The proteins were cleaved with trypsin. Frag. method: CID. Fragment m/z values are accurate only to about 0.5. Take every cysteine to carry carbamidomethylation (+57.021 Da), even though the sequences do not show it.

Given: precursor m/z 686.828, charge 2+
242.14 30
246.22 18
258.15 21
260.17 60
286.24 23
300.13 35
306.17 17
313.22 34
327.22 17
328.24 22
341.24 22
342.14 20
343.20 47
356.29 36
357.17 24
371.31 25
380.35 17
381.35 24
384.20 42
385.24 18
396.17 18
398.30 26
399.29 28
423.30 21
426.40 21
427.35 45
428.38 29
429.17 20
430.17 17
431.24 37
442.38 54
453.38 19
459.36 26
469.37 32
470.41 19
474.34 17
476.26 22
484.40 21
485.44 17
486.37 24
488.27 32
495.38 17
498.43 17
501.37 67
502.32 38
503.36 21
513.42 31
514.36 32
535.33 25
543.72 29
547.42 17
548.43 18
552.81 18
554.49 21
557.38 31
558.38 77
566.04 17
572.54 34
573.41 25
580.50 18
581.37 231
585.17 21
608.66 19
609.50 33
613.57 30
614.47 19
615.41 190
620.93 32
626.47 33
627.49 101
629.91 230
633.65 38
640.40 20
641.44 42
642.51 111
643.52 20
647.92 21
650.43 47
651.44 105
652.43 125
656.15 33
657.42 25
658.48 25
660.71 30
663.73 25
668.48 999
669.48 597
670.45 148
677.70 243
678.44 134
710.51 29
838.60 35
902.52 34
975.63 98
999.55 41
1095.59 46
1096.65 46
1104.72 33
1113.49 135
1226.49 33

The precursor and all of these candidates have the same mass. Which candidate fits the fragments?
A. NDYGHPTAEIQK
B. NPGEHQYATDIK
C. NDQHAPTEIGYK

B fits best. Tally of matched b and y ions: 5 for A, 18 for B and 10 for C.

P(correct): 0.99
Fragment assignments:
260.17: y2
398.30: b4
459.36: y4-NH3
476.26: y4
535.33: b5
581.37: y10++
629.91: y11++
677.70: precursor-H2O++
710.51: y6
838.60: y7
975.63: y8
1095.59: b10-H2O
1113.49: b10
1226.49: b11